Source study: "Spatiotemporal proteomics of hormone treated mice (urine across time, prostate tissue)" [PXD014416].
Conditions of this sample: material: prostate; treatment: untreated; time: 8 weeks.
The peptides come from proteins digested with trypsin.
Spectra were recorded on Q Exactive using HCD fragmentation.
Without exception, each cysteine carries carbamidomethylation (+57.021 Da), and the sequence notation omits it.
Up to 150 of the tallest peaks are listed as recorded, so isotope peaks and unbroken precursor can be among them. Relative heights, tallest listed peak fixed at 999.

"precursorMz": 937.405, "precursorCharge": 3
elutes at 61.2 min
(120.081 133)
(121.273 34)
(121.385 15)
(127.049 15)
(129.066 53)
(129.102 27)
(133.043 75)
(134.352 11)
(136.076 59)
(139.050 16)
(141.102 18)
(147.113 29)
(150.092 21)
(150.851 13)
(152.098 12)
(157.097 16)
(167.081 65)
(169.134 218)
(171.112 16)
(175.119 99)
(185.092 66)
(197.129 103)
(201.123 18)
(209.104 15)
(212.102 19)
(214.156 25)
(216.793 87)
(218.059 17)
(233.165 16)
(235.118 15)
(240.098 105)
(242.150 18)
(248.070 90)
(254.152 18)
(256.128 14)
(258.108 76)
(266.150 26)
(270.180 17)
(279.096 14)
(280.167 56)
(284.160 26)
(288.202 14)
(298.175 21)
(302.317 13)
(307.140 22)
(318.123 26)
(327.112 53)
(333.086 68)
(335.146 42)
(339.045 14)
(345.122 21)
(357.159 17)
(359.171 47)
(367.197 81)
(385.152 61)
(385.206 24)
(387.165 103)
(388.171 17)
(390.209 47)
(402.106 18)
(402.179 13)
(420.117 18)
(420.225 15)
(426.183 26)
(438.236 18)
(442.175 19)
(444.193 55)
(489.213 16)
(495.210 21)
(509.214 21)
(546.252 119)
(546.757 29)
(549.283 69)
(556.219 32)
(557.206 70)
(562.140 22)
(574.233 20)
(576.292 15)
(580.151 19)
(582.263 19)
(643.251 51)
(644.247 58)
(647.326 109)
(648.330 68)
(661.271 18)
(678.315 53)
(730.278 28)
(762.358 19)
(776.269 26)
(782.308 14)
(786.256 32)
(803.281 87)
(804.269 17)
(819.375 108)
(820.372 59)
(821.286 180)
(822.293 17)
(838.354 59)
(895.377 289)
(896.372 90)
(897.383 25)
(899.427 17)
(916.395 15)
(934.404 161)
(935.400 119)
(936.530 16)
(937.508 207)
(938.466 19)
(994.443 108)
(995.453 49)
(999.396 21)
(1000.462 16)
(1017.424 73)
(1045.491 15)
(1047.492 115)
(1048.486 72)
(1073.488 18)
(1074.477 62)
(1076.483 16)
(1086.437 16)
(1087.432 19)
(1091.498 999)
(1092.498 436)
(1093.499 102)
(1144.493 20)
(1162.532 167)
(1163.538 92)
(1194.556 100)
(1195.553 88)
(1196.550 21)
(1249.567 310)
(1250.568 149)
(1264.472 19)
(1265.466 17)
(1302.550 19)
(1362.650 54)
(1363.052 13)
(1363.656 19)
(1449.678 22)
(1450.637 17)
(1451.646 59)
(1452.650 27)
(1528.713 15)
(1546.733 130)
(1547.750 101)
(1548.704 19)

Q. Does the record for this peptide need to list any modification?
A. No.

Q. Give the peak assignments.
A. 129.102 = internal VG-CO; 133.043 = imm. C(cam); 157.097 = internal VG; 167.081 = internal PS-H2O; 169.134 = internal PV-CO; 175.119 = y1+; 185.092 = internal PS; 197.129 = internal PV; 201.123 = internal SL; 214.156 = a2+; 218.059 = internal CG; 242.150 = b2+; 248.070 = internal SC; 256.128 = internal SAP; 266.150 = internal PVS-H2O; 280.167 = internal PSL-H2O; 284.160 = internal PVS; 298.175 = internal PSL; 318.123 = y2-NH3+; 327.112 = internal SCP-H2O; 333.086 = internal CGD; 335.146 = y2+; 345.122 = internal SCP; 357.159 = internal CPV; 385.152 = b3-NH3+; 385.206 = internal PSLS; 402.179 = b3+; 420.117 = internal CGDS; 442.175 = b4-NH3+; 444.193 = internal SCPV; 489.213 = y8-NH3++; 546.252 = y9++; 546.757 = y9++ iso1; 549.283 = y4+; 556.219 = b5-H2O+; 557.206 = b5-NH3+; 574.233 = b5+; 643.251 = b6-H2O+; 678.315 = y5+; 803.281 = b7-H2O+; 804.269 = b7-NH3+; 821.286 = b7+; 822.293 = b7+ iso1; 838.354 = y6+; 895.377 = y7+; 994.443 = y8+; 995.453 = y8+ iso1; 999.396 = b9-H2O+; 1017.424 = b9+; 1073.488 = y9-H2O+; 1074.477 = y9-NH3+; 1086.437 = b10-H2O+; 1087.432 = b10-H2O+ iso1; 1091.498 = y9+; 1092.498 = y9+ iso1; 1093.499 = y9+ iso2; 1162.532 = y10+; 1163.538 = y10+ iso1; 1249.567 = y11+; 1250.568 = y11+ iso1; 1264.472 = b11+; 1265.466 = b11+ iso1; 1362.650 = y12+; 1363.656 = y12+ iso1; 1449.678 = y13+; 1528.713 = y14-H2O+; 1546.733 = y14+

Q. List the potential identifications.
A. QLCGDSCPVSCPSLSAPVGCETICR
Confidence: very strong

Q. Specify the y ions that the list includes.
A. y1, y2, y4, y5, y6, y7, y8, y9, y10, y11, y12, y13 and y14.